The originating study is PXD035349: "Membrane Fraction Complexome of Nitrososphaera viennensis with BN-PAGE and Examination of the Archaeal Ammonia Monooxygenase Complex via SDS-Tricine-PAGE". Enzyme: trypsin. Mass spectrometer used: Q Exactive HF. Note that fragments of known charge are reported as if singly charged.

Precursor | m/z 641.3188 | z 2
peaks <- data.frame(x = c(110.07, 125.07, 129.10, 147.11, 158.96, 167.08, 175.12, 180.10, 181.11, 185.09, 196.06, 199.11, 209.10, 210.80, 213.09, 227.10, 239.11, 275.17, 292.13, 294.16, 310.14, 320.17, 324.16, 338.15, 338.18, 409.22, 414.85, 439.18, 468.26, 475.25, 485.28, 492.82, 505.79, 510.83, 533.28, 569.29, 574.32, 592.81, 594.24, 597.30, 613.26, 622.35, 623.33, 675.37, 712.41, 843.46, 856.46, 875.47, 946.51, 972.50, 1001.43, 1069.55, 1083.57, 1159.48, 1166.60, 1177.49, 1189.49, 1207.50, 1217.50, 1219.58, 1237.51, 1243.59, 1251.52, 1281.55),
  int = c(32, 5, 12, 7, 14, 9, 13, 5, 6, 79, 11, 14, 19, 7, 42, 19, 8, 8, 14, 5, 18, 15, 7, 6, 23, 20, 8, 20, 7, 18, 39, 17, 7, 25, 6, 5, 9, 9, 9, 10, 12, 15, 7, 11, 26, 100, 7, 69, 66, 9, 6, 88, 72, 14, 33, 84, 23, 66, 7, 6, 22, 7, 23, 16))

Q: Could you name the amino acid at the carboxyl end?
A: That is lysine (K).

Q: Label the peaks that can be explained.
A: 147.11 -> y1, 275.17 -> y2, 475.25 -> y4, 574.32 -> y5, 675.37 -> y6, 843.46 -> y8, 972.50 -> y9, 1069.55 -> y10, 1166.60 -> y11, 213.09 -> b2, 310.14 -> b3, 439.18 -> b4, 129.10 -> y1-18, 292.13 -> b3-18, 185.09 -> a2, 324.16 -> internal PPE, 569.29 -> internal PATVAE

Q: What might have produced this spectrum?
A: DPPEPATVAEQK
Estimated confidence: very strong

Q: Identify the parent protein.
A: Putative Na+(Li+)/H+ antiporter (NVIE_010660, A0A060HQ28), residues 398 to 409.